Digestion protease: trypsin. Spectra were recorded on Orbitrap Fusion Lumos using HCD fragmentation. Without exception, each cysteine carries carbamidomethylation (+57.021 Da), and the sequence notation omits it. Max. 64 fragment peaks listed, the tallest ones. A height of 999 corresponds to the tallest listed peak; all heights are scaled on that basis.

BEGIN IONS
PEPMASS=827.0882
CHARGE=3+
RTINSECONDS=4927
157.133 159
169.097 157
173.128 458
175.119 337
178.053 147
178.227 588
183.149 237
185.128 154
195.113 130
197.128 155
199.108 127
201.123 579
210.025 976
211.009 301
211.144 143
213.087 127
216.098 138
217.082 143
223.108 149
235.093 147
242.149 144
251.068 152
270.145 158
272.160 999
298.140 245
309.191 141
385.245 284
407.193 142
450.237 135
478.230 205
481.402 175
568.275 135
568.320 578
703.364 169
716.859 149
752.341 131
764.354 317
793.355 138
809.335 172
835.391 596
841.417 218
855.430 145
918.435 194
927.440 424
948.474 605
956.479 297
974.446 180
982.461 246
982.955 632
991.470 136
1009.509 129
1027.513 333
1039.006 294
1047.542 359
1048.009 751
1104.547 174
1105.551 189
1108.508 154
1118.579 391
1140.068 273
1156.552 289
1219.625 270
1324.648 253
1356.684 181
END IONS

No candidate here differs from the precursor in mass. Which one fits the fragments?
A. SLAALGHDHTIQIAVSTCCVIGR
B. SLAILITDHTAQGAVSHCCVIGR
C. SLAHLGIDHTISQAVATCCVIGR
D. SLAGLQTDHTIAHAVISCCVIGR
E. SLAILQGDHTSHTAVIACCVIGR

Candidate E. Looking at matched b and y ions, we get 6 for A, 9 for B, 6 for C, 6 for D and 18 for E.

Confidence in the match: 99%
Interpreted peaks: 157.133 LA-CO internal, 173.128 a2, 175.119 y1, 185.128 LA internal, 201.123 b2, 242.149 LQ internal, 272.160 b3, 385.245 b4, 716.859 b14 2+, 764.354 y6, 835.391 y7, 841.417 y15 2+, 918.435 y17-H2O 2+, 927.440 y17 2+, 948.474 y8, 982.461 y18-H2O 2+, 982.955 y18-NH3 2+, 991.470 y18 2+, 1039.006 y19-H2O 2+, 1047.542 y9, 1048.009 y19 2+, 1104.547 y20 2+, 1105.551 b11-H2O, 1118.579 y10, 1140.068 y21 2+, 1219.625 y11, 1356.684 y12